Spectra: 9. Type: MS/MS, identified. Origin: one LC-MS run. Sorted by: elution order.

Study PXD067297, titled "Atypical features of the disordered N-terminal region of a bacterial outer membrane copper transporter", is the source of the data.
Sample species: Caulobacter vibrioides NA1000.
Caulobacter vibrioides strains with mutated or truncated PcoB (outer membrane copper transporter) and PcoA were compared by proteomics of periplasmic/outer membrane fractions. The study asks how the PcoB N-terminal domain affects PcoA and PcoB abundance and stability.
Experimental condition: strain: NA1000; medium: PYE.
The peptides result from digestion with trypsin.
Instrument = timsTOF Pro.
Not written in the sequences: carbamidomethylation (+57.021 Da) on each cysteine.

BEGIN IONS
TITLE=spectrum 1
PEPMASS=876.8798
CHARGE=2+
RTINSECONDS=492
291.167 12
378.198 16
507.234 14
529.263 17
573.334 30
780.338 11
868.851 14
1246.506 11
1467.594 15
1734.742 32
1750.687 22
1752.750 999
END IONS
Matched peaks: 291.167: y3 +SGK; 378.198: y4 +S; 507.234: y5 +E; 780.338: y8 +SGE; 1467.594: y15; 529.263: b5; 1246.506: b13; 1752.750: precursor
Sequences that fit: {"DAVKDGGDNTSGEESSGK": "90%"}
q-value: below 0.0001; Source protein: Colicin V production protein CvpA (CCNA_01731, A0A0H3CA62); Protein positions: 170-187; Order not shown by the fragments: D1-V3, K4-D5, G6-T10, S11-E13, S16-K18

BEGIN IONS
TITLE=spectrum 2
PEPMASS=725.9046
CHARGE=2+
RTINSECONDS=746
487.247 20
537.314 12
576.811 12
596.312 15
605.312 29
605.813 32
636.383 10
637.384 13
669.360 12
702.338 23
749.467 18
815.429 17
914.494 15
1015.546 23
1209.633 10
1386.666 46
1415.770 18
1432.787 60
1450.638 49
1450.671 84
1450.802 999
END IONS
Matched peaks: 487.247: y5; 702.338: y8 +GSA; 815.429: y9 +I; 914.494: y10 +V; 1015.546: y11 +T; 576.811: y12^2 +H; 1209.633: y13 +G; 605.312: y13^2; 669.360: y14^2 +K; 537.314: b5; 636.383: b6 +V; 749.467: b7 +I; 596.312: y13-18^2; 1450.802: precursor; 605.813: y13^2 isotope
Sequences that fit: {"LKGHTVIGSAGGPEK": "90%"}
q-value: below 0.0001; Source protein: NAD/NADH-dependent eicosanoid dehydrogenase (CCNA_02095, A0A0H3C864); Protein positions: 176-190; Order not shown by the fragments: G8-A10, G11-K15

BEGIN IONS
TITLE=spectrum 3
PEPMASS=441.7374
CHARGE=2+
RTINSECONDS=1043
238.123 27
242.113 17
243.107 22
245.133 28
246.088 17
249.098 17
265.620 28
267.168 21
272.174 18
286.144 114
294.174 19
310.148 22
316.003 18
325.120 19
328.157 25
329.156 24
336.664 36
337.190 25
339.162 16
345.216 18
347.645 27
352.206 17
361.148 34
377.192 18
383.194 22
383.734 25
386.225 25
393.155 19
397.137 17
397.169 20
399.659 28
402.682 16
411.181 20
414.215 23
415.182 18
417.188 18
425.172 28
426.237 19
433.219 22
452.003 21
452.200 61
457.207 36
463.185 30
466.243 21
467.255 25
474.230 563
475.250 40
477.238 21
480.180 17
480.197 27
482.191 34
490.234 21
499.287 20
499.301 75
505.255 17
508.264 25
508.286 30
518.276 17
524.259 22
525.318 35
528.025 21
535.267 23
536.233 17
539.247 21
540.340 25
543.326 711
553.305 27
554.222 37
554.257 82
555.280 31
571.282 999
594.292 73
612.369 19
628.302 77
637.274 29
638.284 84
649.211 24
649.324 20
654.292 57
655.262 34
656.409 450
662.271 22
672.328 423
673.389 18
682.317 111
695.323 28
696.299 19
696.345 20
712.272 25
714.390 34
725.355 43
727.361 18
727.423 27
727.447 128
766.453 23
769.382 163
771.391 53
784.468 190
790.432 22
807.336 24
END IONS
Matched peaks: 474.230: y4; 571.282: y5 +P; 286.144: y5^2; 672.328: y6 +T; 336.664: y6^2; 769.382: y7 +P; 457.207: y4-17; 554.257: y5-17; 328.157: y6-17^2; 433.219: precursor-17^2; 383.194: internal TPPS; 397.169: internal PPSD
Sequences that fit: {"LPTPPSDR": "95%"}
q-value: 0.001; Source protein: Patatin family phospholipase domain protein (CCNA_03602, A0A0H3CCM4); Protein positions: 29-36; Order not shown by the fragments: P5-R8

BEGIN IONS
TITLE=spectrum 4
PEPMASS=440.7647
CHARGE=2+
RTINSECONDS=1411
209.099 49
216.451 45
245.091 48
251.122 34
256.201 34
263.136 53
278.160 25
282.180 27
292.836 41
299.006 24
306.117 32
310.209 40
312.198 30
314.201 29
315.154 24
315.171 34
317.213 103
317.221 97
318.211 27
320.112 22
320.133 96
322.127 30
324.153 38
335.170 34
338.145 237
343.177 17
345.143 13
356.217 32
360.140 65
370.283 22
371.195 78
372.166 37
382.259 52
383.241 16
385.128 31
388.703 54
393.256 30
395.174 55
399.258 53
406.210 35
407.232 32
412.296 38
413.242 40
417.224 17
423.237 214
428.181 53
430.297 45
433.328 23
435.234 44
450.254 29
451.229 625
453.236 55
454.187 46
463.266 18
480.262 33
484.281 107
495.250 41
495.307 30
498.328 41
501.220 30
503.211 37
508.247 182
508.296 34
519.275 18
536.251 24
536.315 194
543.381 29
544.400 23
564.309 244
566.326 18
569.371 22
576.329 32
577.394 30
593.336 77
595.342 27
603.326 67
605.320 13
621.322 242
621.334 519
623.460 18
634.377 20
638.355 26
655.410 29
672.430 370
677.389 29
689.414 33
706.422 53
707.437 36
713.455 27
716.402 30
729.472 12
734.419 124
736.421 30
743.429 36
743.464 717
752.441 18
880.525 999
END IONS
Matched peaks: 317.221: y3 +GLK; 430.297: y4 +I; 543.381: y5 +L; 672.430: y6 +E; 743.464: y7 +A; 209.099: b2 +HA; 338.145: b3 +E; 451.229: b4 +L; 564.309: b5 +I; 621.334: b6 +G; 734.419: b7 +L; 655.410: y6-17; 320.133: b3-18; 603.326: b6-18; 716.402: b7-18; 423.237: a4; 536.315: a5; 593.336: a6; 706.422: a7; 880.525: precursor; 356.217: internal ELI
Sequences that fit: {"HAELIGLK": "99%"}
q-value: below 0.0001; Source protein: DNA 3'-5' helicase (uvrD, A0A0H3C7U0); Protein positions: 135-142; Order not shown by the fragments: none

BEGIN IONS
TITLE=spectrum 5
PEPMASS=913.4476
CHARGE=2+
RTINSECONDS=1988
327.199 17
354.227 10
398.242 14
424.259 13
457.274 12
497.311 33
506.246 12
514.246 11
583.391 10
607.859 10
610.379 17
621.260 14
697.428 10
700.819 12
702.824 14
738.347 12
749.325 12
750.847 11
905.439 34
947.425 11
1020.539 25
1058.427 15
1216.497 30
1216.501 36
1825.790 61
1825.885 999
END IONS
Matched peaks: 506.246: y4; 621.260: y5 +D; 749.325: y7 +GA; 1058.427: y10 +DHG; 1216.501: y12 +SA; 700.819: y14^2 +AL; 327.199: b4; 497.311: b6 +VA; 697.428: b8 +LS; 1020.539: b11 +ADH; 1825.885: precursor
Sequences that fit: {"GGVLVALSADHGGADMAER": "90%"}
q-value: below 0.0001; Source protein: Alkaline phosphatase (CCNA_02545, A0A0H3CCE1); Protein positions: 338-356; Order not shown by the fragments: G1-L4, D10-H11, G13-A14, M16-R19

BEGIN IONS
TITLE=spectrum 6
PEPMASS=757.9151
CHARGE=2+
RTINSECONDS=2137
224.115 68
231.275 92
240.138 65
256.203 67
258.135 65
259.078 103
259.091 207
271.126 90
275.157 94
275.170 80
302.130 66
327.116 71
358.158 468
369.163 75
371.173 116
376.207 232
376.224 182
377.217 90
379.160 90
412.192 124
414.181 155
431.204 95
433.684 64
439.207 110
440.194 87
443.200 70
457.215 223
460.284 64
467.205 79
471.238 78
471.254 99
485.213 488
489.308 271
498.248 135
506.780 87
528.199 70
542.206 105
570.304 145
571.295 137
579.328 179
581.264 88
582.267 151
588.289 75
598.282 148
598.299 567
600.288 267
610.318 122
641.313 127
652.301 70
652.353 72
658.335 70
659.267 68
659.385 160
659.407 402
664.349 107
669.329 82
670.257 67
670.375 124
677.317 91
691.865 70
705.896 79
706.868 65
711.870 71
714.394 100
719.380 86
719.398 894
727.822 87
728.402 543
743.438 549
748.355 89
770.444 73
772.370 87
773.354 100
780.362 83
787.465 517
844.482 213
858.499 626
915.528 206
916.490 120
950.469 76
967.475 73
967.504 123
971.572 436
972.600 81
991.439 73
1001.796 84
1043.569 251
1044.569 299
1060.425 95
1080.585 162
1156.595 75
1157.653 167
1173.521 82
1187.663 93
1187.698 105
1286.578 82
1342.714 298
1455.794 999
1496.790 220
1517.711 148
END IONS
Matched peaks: 460.284: y4; 743.438: y7 +PSV; 844.482: y8 +T; 915.528: y9 +A; 1044.569: y10 +E; 1157.653: y11 +L; 579.328: y11^2; 259.091: b2 +EE; 358.158: b3 +V; 471.238: b4 +L; 600.288: b5 +E; 772.370: b7 +AT; 1156.595: b11; 582.267: b5-18
Sequences that fit: {"EEVLEATPSVTLAR": "90%"}
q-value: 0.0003; Source protein: Magnesium transporter MgtE (CCNA_02256, A0A0H3CA80); Protein positions: 112-125; Order not shown by the fragments: P8-V10, L12-R14

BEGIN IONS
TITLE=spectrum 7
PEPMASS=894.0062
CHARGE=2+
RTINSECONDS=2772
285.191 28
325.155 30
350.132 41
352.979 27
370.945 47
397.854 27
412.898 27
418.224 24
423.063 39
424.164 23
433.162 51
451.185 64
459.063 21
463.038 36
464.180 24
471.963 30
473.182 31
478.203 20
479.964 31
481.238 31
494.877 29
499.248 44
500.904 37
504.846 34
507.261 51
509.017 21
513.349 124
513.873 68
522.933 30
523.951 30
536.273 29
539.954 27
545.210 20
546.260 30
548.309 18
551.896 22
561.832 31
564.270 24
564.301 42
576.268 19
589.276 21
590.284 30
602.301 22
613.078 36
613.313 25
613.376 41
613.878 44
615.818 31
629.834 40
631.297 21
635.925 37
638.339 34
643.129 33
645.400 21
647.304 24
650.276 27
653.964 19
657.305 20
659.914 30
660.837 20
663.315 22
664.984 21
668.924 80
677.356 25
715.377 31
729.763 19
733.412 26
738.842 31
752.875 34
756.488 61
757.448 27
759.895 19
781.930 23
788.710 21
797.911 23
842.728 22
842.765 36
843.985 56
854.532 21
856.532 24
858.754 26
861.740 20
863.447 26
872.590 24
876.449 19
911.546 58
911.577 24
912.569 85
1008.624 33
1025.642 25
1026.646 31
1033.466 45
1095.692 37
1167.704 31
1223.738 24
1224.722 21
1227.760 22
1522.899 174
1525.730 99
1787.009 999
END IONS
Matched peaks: 513.349: y4; 854.532: y7 +VIE; 911.577: y8 +G; 1095.692: y10 +AL; 1223.738: y12 +GA; 668.924: y13^2 +I; 1522.899: y15 +GE; 451.185: b4; 564.270: b5 +I; 876.449: b9; 659.914: y13-18^2; 546.260: b5-18; 536.273: a5; 1787.009: precursor
Sequences that fit: {"TYGEIGAALGVIEPLKR": "90%"}
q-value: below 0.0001; Source protein: Serine palmitoyltransferase (spt, A0A0H3C7E9); Protein positions: 385-401; Order not shown by the fragments: T1-Y2, G3-E4, G6-A7, A8-L9, V11-E13, P14-R17

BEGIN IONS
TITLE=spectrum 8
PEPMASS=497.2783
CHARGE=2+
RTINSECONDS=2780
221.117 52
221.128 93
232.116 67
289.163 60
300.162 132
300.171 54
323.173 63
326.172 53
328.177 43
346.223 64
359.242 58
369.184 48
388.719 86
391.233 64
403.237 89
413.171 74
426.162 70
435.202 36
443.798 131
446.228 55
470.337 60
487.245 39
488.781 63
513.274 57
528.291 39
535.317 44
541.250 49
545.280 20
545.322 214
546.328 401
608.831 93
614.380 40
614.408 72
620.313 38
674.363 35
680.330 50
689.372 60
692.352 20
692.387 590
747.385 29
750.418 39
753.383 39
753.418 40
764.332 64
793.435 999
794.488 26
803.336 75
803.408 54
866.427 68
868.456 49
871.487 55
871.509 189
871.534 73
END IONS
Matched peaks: 359.242: y3 +LAR; 545.322: y4 +W; 692.387: y5 +F; 793.435: y6 +T; 528.291: y4-17; 435.202: internal TFW
Sequences that fit: {"SLTFWLAR": "98%"}
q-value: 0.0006; Source protein: NAD-specific glutamate dehydrogenase GdhZ (gdhZ, A0A0H3C571); Protein positions: 1396-1403; Order not shown by the fragments: S1-L2, L6-R8

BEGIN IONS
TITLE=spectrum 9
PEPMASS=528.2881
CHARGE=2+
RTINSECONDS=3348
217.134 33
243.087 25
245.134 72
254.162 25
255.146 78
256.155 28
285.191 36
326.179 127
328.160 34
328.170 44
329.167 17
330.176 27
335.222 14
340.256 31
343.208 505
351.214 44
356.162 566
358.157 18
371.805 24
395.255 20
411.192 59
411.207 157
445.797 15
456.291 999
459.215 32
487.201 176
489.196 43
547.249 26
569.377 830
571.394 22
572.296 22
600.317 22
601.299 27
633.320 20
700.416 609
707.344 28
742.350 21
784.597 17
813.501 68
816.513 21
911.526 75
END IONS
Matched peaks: 343.208: y3 +APR; 456.291: y4 +L; 569.377: y5 +I; 285.191: y5^2; 700.416: y6 +M; 813.501: y7 +I; 356.162: b3 +(-17.03)-QMI; 487.201: b4 +M; 254.162: y2-18; 255.146: y2-17; 326.179: y3-17; 328.170: a3
Sequences that fit: {"(-17.03)-QMIMILAPR": "99%"}
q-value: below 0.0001; Source protein: Translation initiation factor IF-3 (infC, B8H312); Protein positions: 165-173; Order not shown by the fragments: Q1-M2, A7-R9